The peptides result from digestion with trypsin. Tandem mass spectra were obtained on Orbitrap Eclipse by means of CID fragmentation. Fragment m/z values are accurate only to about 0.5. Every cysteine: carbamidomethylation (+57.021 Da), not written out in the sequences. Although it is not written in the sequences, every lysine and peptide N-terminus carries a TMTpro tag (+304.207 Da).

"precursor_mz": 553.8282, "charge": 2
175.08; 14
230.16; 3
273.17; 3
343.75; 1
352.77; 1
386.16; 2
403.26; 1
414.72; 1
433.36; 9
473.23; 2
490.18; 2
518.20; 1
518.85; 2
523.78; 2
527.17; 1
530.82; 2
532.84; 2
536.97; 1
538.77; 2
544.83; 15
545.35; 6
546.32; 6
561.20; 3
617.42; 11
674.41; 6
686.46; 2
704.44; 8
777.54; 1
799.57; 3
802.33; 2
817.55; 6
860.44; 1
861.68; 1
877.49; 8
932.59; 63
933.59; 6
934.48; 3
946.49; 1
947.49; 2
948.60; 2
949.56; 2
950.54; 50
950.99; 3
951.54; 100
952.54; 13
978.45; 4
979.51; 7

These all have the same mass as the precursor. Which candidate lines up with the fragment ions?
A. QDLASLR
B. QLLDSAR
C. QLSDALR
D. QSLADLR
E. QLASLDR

Option E: QLASLDR.

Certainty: 0.99
Marked peaks:
- 175.08: y1
- 403.26: y3
- 490.18: y4
- 561.20: y5
- 674.41: y6
- 433.36: b1
- 617.42: b3
- 704.44: b4
- 817.55: b5
- 932.59: b6
- 273.17: y2-NH3
- 799.57: b5-H2O
- 544.83: precursor-H2O^2+
- 933.59: b6 isotope